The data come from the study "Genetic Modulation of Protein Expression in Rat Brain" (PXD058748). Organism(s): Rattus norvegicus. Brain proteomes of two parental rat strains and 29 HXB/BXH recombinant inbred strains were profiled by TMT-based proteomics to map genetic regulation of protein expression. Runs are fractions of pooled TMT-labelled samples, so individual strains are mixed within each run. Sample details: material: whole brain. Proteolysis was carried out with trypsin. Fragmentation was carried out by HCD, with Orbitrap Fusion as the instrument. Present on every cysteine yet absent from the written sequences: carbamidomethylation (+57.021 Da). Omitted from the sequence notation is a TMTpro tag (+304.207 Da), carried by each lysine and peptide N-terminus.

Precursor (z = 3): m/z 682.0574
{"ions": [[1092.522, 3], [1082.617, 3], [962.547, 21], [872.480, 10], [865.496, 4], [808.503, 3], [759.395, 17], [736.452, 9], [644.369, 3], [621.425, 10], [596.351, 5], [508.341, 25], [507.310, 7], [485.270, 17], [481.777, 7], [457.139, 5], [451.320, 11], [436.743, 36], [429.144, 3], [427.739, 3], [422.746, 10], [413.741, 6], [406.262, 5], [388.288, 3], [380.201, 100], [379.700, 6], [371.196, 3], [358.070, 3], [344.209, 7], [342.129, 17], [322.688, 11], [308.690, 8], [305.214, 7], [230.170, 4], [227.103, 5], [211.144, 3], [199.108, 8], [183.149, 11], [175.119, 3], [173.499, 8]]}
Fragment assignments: internal LP-28 = 183.149, internal PE-28 = 199.108, internal LP = 211.144, internal PE = 227.103, tag ion = 305.214, b3(2+) = 322.688, internal PED = 342.129, b4-18(2+) = 371.196, b4(2+) = 380.201, b1 = 406.262, b5-18(2+) = 427.739, b5(2+) = 436.743, y1 = 451.320, y6(2+) = 481.777, b6(2+) = 485.270, b2 = 507.310, y2 = 508.341, y3 = 621.425, b3 = 644.369, y4 = 736.452, b4 = 759.395, y5 = 865.496, b5 = 872.480, y6 = 962.547, b7 = 1082.617
Plausible peptides:
1. TTHDLPIPEDLGK, probability 0.99
PTMs: only the fixed ones; Molecular formula: C79[13C]14H152N18[15N]4O28; Calculated mass: 2043.1498 Da; Error: +0.3 ppm; Explained intensity: 82%; Taxon: Rattus norvegicus; Residues whose order the peaks leave open: none